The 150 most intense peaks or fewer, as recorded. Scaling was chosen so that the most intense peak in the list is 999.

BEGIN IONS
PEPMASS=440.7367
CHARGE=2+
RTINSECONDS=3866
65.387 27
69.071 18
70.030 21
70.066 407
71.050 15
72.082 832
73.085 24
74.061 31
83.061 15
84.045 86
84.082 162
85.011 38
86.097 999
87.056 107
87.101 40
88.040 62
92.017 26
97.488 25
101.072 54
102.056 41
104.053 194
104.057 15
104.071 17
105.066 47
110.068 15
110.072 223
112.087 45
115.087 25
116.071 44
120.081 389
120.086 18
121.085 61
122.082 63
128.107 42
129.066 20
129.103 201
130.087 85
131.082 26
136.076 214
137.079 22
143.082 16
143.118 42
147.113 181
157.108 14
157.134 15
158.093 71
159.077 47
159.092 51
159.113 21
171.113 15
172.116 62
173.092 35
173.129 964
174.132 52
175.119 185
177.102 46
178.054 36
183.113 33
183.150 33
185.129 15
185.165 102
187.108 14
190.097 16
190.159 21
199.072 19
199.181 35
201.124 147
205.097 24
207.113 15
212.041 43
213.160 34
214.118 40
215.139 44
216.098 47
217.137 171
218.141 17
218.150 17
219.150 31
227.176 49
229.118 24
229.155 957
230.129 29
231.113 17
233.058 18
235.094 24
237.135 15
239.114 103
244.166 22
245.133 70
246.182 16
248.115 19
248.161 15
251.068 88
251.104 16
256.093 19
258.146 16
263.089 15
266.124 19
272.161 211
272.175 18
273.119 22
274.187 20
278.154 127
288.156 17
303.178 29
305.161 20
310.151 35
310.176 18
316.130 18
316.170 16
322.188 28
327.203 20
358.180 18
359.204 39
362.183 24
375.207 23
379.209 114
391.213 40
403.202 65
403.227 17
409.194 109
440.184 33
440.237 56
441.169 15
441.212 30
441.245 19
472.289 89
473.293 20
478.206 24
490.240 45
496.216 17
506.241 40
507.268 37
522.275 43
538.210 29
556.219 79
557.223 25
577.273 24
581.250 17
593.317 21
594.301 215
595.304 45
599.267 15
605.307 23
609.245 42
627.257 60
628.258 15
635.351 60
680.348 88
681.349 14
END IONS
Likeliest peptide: SLSAIMMK, almost certain, 99%
PTMs: none; Elemental formula: C37H69N9O11S2; Theoretical neutral mass: 879.4558 Da; Precursor error: +3.5 ppm; Cleavages seen: 6 of 7; Neutral mass: 879.459 Da; Residues the ladder does not order: S1-L2
Peak identities: immonium K-NH3 84.08, immonium L/I 86.10, immonium L/I 13C 87.10, immonium M 104.05, y1-H2O 129.10, y1-NH3 130.09, y1 147.11, a2 173.13, a2 13C 174.13, b2-H2O 183.11, b2 201.12, internal LSA 272.16, y2 278.15, b3 288.16, internal AIM 316.17, internal SAIM 403.20, y3 409.19, y4 522.28, y5 593.32, y6 680.35, y6 13C 681.35

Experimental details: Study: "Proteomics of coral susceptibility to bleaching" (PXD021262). Recorded for this sample: organism: Montipora capitata; material: coral tissue and skeletal matrix. Digestion was done with trypsin. Instrument: Q Exactive (fragmentation by HCD).